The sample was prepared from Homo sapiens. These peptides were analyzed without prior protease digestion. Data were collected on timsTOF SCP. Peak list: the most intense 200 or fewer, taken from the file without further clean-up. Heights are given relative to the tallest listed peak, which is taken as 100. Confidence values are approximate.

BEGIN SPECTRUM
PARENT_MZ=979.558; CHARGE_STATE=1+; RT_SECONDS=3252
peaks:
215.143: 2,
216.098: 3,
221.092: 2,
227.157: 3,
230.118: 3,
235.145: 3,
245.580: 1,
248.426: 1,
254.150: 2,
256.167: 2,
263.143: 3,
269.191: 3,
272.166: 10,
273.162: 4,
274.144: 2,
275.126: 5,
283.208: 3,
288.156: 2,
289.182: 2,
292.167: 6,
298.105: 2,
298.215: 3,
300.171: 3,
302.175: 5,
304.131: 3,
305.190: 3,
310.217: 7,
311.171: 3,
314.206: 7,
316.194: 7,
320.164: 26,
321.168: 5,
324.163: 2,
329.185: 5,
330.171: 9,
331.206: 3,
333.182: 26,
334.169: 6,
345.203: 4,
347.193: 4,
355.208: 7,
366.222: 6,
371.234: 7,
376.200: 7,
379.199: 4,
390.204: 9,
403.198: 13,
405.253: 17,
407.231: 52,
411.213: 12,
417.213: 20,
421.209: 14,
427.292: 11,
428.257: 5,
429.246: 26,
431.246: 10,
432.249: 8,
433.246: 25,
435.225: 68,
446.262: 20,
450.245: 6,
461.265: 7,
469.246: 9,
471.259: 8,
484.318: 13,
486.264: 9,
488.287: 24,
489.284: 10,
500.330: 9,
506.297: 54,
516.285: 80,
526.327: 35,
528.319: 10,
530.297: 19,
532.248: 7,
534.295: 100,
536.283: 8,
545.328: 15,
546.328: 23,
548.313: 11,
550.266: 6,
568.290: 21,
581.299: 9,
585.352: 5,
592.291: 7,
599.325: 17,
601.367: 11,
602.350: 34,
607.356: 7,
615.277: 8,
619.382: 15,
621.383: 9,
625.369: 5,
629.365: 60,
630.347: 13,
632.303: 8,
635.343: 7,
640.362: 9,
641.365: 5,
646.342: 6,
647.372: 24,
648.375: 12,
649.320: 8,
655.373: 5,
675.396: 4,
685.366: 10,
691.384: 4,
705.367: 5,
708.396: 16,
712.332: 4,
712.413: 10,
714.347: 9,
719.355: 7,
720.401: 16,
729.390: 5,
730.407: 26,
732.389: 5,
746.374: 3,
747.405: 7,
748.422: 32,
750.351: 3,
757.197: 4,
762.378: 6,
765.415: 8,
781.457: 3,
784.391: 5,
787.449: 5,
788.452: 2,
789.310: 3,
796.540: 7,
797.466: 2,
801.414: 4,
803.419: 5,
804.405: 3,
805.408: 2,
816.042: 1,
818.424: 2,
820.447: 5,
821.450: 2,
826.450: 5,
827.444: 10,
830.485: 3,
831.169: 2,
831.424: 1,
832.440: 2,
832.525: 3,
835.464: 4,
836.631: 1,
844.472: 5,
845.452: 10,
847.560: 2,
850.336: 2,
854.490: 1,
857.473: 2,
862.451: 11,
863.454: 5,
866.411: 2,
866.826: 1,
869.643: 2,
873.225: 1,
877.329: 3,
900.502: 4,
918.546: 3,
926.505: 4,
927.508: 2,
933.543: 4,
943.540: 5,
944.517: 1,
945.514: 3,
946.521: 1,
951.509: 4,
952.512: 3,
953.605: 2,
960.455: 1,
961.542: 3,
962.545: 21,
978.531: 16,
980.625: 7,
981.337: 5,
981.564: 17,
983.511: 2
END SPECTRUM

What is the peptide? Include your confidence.
#1 TIGYVLTNV (99%)

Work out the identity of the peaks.
215.143 b(2)+; 216.098 int. TN; 221.092 int. GY; 235.145 int. YV-CO; 263.143 int. YV; 272.166 b(3)+; 311.171 int. LTN-H2O; 314.206 int. VLT; 320.164 int. GYV; 321.168 int. GYV isotope; 329.185 int. LTN; 333.182 y(3)+; 407.231 a(4)+; 417.213 b(4)-H2O+; 428.257 y(4)-H2O+; 429.246 y(4)-NH3+; 433.246 int. IGYV; 435.225 b(4)+; 446.262 y(4)+; 506.297 a(5)+; 516.285 b(5)-H2O+; 528.319 y(5)-NH3+; 534.295 b(5)+; 545.328 y(5)+; 619.382 a(6)+; 629.365 b(6)-H2O+; 647.372 b(6)+; 648.375 b(6)+ isotope; 691.384 y(6)-NH3+; 708.396 y(6)+; 730.407 b(7)-H2O+; 747.405 y(7)-H2O+; 748.422 b(7)+; 765.415 y(7)+; 844.472 b(8)-H2O+; 845.452 b(8)-NH3+; 862.451 b(8)+; 863.454 b(8)+ isotope; 961.542 parent-H2O+; 962.545 parent-NH3+

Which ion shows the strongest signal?
Assignment for m/z 534.295: b(5)+, i.e. the first 5 residues (TIGYV), charge 1+.